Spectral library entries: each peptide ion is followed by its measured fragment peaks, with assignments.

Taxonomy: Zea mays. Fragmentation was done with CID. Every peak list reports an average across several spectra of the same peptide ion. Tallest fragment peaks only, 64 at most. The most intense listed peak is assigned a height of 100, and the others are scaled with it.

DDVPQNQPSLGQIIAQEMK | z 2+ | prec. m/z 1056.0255
[407.1893,4] y3
[422.2307,9]
[469.2166,7]
[470.2135,2]
[535.2453,8] y4
[551.2536,3]
[555.2327,3] b5
[606.2829,17] y5
[624.2516,3]
[669.2701,10] b6
[671.2818,3]
[686.2968,1]
[721.3729,1]
[769.3308,2] a7
[780.2981,6] b7-17
[781.3136,6]
[797.3328,41] b7
[832.4511,4] y7
[882.9526,3] y16-17^2+
[883.4383,5]
[891.4532,87] y16^2+
[895.3778,2]
[959.9319,7]
[1008.4592,16]
[1017.5345,8] y9
[1036.9716,1]
[1047.5049,14] precursor-17^2+
[1048.9880,3]
[1057.8169,10]
[1057.9921,100]
[1094.4882,6] b10
[1314.7023,19] y12
[1316.6813,4]
[1394.6777,1]
[1442.7590,6] y13
How sure: 0.99